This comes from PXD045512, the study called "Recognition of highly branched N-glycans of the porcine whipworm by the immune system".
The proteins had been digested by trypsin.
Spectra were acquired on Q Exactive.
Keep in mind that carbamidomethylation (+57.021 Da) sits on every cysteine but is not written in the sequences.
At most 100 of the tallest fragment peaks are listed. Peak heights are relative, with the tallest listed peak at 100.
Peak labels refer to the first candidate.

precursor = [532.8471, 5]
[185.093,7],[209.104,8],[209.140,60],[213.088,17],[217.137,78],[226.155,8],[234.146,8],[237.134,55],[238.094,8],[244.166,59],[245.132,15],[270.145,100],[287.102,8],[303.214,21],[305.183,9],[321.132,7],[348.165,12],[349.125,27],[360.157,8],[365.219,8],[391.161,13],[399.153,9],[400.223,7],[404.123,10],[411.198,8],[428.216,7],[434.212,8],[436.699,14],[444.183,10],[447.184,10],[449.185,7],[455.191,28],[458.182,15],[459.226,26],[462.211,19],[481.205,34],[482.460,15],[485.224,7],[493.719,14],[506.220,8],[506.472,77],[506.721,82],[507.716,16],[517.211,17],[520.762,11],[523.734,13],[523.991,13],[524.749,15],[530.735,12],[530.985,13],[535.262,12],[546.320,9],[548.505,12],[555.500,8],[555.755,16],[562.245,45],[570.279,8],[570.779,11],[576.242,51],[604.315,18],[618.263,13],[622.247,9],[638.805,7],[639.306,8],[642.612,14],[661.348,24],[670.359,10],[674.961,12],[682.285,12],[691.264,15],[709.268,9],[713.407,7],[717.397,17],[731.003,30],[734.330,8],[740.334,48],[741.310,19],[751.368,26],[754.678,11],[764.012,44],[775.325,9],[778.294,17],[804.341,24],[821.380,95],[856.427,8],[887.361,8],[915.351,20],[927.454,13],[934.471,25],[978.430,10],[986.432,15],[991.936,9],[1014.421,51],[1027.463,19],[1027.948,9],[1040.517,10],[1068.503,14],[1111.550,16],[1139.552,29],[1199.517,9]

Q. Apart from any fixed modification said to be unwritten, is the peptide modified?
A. No, none.

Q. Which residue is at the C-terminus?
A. The residue is glycine (G).

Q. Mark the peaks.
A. [(270.145, "y3 +PPG"), (237.134, "b2 +HV"), (481.205, "b4 +ED"), (618.263, "b5 +H"), (778.294, "b6 +C"), (915.351, "b7 +H"), (458.182, "b7 2+"), (1014.421, "b8 +V"), (507.716, "b8 2+"), (576.242, "b9 2+ +H"), (682.285, "b11 2+ +PD"), (455.191, "b11 3+"), (775.325, "b13 2+ +AD"), (517.211, "b13 3+"), (642.612, "b16 3+ +GYR"), (674.961, "b17 3+ +P"), (740.334, "b19 3+ +PV"), (764.012, "b20 3+ +A"), (717.397, "y8-H2O"), (348.165, "b3-H2O"), (209.140, "a2"), (887.361, "a7"), (986.432, "a8"), (365.219, "PPVA internal"), (399.153, "PDAD internal")]

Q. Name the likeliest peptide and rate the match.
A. HVEDHCHVHPDADGYRPPVATPPG - 99%

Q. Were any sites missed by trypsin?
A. Missed cleavages: none.

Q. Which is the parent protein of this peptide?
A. Uncharacterized protein (M513_10152, A0A085LVK4), residues 216 to 239 (not unique: other genes encoding it, 1).

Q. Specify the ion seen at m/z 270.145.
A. The peak at m/z 270.145 is y3: the last 3 residues (PPG), charge 1+.